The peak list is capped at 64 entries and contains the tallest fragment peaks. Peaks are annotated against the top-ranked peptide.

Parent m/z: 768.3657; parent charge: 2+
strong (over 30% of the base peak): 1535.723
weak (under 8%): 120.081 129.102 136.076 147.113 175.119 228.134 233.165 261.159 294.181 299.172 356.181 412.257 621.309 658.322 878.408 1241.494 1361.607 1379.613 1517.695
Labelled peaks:
- 175.119: y1
- 621.309: y5
- 878.408: y7
- 261.159: b2
- 658.322: b5
- 1361.607: b11
- 233.165: a2
- 1535.723: prec
- 120.081: immonium F
Peptide call: IFLFDQENFQGR + a sodium ion in place of a proton (+21.982 Da) (site open)
How sure: weak
Runners-up: none
Measured neutral mass: 1534.717 Da

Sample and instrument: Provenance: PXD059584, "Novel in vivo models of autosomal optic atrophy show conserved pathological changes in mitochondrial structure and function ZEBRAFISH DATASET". The sample was sourced from Danio rerio. Conditions of this sample: material: larval heads. The peptides result from digestion with trypsin. Mass spectrometer: Q Exactive. Fragment peaks have been charge-reduced to 1+ wherever their charge could be determined.